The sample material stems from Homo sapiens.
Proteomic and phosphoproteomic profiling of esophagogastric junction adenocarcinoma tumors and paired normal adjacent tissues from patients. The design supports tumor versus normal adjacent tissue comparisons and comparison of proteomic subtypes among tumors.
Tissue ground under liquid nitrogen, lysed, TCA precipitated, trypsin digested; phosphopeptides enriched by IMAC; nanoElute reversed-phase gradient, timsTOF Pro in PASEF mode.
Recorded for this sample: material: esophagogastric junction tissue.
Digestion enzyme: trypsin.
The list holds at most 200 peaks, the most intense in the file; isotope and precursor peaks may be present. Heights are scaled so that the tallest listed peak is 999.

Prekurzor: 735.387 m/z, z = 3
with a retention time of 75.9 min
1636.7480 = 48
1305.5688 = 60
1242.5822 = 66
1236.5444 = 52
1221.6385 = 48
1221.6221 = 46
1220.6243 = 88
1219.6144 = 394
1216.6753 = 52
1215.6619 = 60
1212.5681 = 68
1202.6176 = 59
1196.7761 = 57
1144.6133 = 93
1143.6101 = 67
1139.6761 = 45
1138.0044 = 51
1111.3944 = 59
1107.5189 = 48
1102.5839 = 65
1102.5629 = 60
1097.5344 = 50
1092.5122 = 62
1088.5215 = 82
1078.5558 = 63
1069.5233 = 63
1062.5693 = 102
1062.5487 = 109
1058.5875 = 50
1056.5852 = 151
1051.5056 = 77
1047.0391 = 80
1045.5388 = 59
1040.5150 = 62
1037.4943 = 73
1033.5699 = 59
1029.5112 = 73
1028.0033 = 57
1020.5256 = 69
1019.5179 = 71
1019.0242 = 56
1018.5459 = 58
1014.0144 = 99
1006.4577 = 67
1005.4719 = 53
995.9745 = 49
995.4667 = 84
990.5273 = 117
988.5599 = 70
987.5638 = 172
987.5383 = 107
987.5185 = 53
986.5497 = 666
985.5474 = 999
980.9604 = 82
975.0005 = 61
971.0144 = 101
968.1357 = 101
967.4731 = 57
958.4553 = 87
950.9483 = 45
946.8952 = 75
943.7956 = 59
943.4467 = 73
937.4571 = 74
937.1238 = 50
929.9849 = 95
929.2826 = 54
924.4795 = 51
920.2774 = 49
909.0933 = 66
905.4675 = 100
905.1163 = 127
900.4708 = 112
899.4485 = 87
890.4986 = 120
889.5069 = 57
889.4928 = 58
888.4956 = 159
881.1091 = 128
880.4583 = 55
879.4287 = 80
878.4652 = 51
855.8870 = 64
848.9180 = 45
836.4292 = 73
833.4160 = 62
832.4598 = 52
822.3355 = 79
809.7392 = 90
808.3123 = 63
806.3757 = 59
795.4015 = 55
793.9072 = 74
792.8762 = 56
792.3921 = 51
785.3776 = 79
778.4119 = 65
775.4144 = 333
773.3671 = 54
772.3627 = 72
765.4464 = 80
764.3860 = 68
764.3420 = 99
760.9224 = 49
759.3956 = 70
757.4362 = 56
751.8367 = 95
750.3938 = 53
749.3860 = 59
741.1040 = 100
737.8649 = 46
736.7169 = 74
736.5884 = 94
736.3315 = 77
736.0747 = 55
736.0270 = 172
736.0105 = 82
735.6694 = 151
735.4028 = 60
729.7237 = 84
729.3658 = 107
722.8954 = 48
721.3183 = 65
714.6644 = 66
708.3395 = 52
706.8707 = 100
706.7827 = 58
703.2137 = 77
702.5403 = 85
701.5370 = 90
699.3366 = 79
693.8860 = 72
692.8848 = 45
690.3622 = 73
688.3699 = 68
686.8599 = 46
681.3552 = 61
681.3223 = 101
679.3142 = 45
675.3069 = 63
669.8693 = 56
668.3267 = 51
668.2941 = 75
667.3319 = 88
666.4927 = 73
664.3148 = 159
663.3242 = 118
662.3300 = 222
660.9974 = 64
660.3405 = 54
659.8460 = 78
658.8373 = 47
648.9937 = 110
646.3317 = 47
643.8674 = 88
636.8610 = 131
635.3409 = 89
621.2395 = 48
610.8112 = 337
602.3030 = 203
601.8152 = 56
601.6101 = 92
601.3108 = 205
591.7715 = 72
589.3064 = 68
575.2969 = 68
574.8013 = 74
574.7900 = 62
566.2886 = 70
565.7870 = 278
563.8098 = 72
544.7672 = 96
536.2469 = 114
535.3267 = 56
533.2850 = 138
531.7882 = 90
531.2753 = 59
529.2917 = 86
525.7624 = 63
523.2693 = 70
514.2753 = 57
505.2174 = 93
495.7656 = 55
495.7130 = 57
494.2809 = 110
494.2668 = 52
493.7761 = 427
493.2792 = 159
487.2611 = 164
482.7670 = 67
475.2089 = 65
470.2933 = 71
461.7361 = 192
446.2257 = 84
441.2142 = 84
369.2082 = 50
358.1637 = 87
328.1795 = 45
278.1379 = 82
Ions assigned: 533.2850: y_4, 662.3300: y_5, 775.4144: y_6, 888.4956: y_7, 985.5474: y_8, 493.2792: y_8++, 1056.5852: y_9, 1143.6101: y_10, 664.3148: b_6, 990.5273: b_9, 495.7656: b_9++, 531.2753: b_10++, 574.8013: b_11++, 1219.6144: b_12, 658.8373: b_13++, 900.4708: b_17++, 563.8098: y_10-NH3++, 565.7870: b_11-H2O++, 1202.6176: b_12-NH3, 601.3108: b_12-H2O++, 706.8707: b_14-NH3++, 729.7237: prec-NH3+++, 1102.5839: prec++, 566.2886: b_11-H2O++ 13C, 601.8152: b_12-H2O++ 13C, 889.4928: y_7 13C, 889.5069: y_7 13C, 986.5497: y_8 13C, 1144.6133: y_10 13C, 1220.6243: b_12 13C, 1221.6221: b_12 13C2
Putative peptide: LGPQMHVNLASAPLLEQVMR
Probability: 99%
Also possible: -
Formula: C96H162N28O27S2
Matched intensity: 28%
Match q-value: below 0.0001
Precursor neutral mass: 2203.139 Da
Specificity: one end was not made by the enzyme
Residues the ladder does not order: L1-H6, V7-L9, V18-R20